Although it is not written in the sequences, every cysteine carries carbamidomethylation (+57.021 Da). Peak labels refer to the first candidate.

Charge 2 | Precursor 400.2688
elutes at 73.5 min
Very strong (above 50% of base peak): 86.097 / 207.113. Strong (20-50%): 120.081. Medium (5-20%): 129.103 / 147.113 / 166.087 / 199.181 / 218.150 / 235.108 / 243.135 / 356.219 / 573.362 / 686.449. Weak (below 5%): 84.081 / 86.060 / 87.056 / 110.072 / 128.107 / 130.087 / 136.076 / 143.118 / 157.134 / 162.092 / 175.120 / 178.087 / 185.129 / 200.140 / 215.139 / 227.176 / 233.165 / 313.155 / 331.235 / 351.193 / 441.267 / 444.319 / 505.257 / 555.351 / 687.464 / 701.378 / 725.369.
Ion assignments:
m/z 147.113: y1+
m/z 218.150: y2+
m/z 331.235: y3+
m/z 444.319: y4+
m/z 573.362: y5+
m/z 686.449: y6+
m/z 227.176: b2+
m/z 356.219: b3+
m/z 129.103: y1-H2O+
m/z 130.087: y1-NH3+
m/z 200.140: y2-H2O+
m/z 555.351: y5-H2O+
m/z 199.181: a2+
m/z 84.081: imm K-NH3
m/z 86.097: imm L/I
Proposed peptides:
  LIELIAK (good)
  ILEIIAK (speculative)
Mass alone cannot separate the I and L versions.
Modifications: none
Theoretical neutral mass: 798.5215 Da
Share of listed intensity explained: 42%
Bonds covered: 6 of 6

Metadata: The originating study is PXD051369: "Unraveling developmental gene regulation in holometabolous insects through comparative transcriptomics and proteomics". The sample derives from Bombyx mori. The proteins were cleaved with trypsin. Fragmentation by HCD; spectra measured on Orbitrap Exploris 480.